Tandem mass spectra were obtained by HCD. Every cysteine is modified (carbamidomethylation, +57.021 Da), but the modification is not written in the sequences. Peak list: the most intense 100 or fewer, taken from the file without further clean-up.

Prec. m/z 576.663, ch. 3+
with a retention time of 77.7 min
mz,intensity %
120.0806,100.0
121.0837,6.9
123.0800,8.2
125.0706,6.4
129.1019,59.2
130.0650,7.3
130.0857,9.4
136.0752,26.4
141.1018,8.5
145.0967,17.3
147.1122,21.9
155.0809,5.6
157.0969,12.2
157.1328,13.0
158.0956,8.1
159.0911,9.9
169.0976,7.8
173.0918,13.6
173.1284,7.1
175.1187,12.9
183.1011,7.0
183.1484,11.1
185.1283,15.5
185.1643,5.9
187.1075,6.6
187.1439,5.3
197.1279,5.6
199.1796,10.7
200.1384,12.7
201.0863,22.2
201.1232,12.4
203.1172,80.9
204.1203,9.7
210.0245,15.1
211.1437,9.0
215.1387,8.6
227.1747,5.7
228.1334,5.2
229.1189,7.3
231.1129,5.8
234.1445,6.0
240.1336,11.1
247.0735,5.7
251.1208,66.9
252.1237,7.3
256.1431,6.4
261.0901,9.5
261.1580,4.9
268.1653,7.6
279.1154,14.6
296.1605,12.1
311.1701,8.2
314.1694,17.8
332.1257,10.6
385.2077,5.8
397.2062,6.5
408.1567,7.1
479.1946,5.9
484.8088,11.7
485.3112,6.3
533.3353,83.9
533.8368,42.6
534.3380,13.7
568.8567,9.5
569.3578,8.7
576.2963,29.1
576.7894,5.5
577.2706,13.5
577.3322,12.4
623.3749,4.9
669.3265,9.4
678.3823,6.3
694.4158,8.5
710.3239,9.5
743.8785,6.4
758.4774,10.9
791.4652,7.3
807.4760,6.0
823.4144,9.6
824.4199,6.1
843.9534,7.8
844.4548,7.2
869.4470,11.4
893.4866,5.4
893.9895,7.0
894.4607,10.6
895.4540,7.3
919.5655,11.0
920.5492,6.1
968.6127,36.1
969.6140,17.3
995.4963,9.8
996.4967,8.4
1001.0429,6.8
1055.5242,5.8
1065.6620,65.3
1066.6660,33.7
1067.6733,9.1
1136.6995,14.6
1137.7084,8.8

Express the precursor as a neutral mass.
With 1.00728 as the proton mass, (m/z − 1.00728) × 3 = 1726.967 Da.

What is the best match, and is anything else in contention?
1) FMEAIAPPLLQELKK	very strong, 99%

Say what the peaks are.
| m/z | ion |
|---|---|
| 120.0806 | immonium F |
| 121.0837 | immonium F iso1 |
| 129.1019 | y(1)-H2O |
| 130.0857 | y(1)-NH3 |
| 147.1122 | y(1) |
| 251.1208 | a(2) |
| 252.1237 | a(2) iso1 |
| 279.1154 | b(2) |
| 296.1605 | int. EAI-H2O |
| 314.1694 | int. EAI |
| 332.1257 | int. MEA |
| 385.2077 | int. EAIA |
| 408.1567 | b(3) |
| 479.1946 | b(4) |
| 484.8088 | y(8)(2+) |
| 485.3112 | y(8)(2+) iso1 |
| 533.3353 | y(9)(2+) |
| 533.8368 | y(9)(2+) iso1 |
| 534.3380 | y(9)(2+) iso2 |
| 568.8567 | y(10)(2+) |
| 569.3578 | y(10)(2+) iso1 |
| 678.3823 | int. PPLLQE |
| 694.4158 | int. PLLQEL |
| 758.4774 | y(6) |
| 968.6127 | y(8) |
| 969.6140 | y(8) iso1 |
| 1065.6620 | y(9) |
| 1066.6660 | y(9) iso1 |
| 1067.6733 | y(9) iso2 |
| 1136.6995 | y(10) |
| 1137.7084 | y(10) iso1 |

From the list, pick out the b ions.
b2, b3 and b4.

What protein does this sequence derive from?
Fatty acid synthase (FASN, P49327), residues 686 to 700.